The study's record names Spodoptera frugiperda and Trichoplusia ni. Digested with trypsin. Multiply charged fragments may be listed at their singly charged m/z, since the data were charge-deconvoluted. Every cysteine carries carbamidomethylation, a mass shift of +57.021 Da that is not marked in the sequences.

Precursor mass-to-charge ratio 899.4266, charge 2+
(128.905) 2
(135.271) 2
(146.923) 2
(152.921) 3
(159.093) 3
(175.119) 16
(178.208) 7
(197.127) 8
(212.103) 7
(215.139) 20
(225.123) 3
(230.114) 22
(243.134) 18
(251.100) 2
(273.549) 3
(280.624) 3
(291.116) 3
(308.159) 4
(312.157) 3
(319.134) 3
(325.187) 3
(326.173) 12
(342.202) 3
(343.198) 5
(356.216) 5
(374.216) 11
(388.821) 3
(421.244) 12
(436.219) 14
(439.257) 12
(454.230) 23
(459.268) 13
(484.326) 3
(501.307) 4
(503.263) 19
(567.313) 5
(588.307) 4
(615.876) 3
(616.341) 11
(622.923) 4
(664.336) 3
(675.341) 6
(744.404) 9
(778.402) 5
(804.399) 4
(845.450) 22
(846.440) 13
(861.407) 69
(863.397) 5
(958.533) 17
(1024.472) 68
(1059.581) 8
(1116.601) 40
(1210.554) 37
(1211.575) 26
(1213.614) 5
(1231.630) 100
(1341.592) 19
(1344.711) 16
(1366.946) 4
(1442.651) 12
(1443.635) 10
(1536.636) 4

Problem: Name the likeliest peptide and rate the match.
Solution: ELLTMW[Oxidation]FGESEANVR [near certain]

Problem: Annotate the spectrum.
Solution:
861.407: y8+
1210.554: b10+
215.139: a2+
1341.592: y11+
243.134: b2+
175.119: y1+
459.268: y4+
439.257: b4-H2O+
1442.651: y12+
675.341: y6+
356.216: b3+
588.307: b5+
225.123: b2-H2O+
159.093: W immonium

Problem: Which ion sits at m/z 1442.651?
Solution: The peak at m/z 1442.651 is the ion y12+, which here means the last 12 residues (TMWFGESEANVR), charge 1+.

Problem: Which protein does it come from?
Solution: vesicle-fusing ATPase (LOC118265900, A0A2H1V392, Spodoptera frugiperda), residues 545 to 559 (not unique: other genes encoding it, 1).

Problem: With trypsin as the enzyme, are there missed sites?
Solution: No missed sites.

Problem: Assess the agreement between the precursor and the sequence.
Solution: m/z (calc) = 899.4274; error = -0.9 ppm.